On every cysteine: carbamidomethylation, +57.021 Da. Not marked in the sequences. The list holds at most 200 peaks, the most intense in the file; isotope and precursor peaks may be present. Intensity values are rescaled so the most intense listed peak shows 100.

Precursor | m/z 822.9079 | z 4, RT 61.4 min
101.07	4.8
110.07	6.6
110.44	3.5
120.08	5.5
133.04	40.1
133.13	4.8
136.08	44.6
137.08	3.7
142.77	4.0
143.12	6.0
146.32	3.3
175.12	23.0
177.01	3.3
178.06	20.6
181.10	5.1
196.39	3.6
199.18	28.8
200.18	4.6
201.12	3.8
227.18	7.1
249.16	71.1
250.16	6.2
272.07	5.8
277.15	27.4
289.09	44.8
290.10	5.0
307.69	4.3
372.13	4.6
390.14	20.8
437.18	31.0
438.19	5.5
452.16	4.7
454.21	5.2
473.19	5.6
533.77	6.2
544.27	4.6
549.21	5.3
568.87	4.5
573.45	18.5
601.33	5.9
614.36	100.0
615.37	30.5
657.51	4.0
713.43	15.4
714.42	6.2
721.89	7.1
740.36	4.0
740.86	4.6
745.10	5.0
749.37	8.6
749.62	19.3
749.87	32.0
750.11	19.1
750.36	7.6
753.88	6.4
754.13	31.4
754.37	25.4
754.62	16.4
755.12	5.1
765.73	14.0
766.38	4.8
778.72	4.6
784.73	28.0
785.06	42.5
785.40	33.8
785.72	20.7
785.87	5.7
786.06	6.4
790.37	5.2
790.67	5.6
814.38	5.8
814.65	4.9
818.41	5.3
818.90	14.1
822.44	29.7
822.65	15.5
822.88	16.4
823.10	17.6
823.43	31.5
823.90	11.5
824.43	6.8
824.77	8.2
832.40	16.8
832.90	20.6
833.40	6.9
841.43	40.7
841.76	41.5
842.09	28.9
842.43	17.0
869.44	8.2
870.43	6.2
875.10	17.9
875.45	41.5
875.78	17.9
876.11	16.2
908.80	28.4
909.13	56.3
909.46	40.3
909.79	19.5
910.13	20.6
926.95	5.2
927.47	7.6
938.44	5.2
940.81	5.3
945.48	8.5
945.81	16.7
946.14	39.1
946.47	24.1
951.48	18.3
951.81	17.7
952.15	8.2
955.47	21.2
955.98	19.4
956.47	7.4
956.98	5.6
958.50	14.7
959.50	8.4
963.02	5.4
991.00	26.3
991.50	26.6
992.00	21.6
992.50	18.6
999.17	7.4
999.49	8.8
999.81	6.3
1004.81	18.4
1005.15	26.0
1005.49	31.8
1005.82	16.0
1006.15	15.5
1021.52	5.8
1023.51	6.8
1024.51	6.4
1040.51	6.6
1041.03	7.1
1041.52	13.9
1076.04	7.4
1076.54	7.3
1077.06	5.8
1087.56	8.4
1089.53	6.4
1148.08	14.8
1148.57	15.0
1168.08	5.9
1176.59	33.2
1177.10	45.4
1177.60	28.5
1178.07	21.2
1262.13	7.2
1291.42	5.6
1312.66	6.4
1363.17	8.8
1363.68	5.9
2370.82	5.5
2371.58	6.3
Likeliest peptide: LYCQTTGLGGSAVAGHASDKIEN[+0.9840]MVPVKDRI 0.90
Modified residues: deamidation on N23; Elemental formula: C140H230N40O47S2; Error: -7.7 ppm; Share of listed intensity explained: 46%; Backbone bonds with an ion: 12 of 30; Protein match: Cytochrome c oxidase assembly protein COX11, mitochondrial (COX11, Q9Y6N1); Protein positions: 119-149; Species: Homo sapiens; Precursor neutral mass: 3287.602 Da
Assignments:
- 249.16: a_2
- 909.13: y_27 3+ isotope
- 1177.10: y_23 2+ isotope
- 136.08: imm(Y)
- 785.06: y_23 3+ isotope
- 841.76: y_25 3+ isotope
- 841.43: y_25 3+
- 909.46: y_27 3+ 2nd isotope
- 133.04: imm(C(cam))
- 785.40: y_23 3+ 2nd isotope
- 1176.59: y_23 2+
- 1005.49: y_29 3+ 2nd isotope
- 437.18: b_3
- 842.09: y_25 3+ 2nd isotope
- 1177.60: y_23 2+ 2nd isotope
- 908.80: y_27 3+
- 784.73: y_23 3+
- 277.15: b_2
- 991.50: y_18 2+ isotope
- 991.00: y_18 2+
- 1005.15: y_29 3+ isotope
- 992.00: y_18 2+ 2nd isotope
- 955.47: y_17 2+
- 909.79: y_27 3+ 3rd isotope
- 955.98: y_17 2+ isotope
- 992.50: y_18 2+ 3rd isotope
- 1004.81: y_29 3+
- 951.48: y_28 3+
- 875.10: y_26 3+
- 951.81: y_28 3+ isotope
- 842.43: y_25 3+ 3rd isotope
- 1005.82: y_29 3+ 3rd isotope
- 1148.57: y_22 2+ isotope
- 1148.08: y_22 2+
- 765.73: y_22 3+
- 952.15: y_28 3+ 2nd isotope
- 956.47: y_17 2+ 2nd isotope
- 1076.04: y_20 2+
- 1076.54: y_20 2+ isotope
- 721.89: y_12 2+
- 110.07: imm(H)
- 1040.51: y_19 2+
- 250.16: a_2 isotope
- 1168.08: y_23-NH3 2+
- 814.38: b_17-NH3 2+
- 956.98: y_17 2+ 3rd isotope
- 438.19: b_3 isotope
- 818.41: prec-H2O 4+
- 137.08: imm(Y) isotope

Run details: Species of origin: Homo sapiens. Method used for fragmentation: HCD.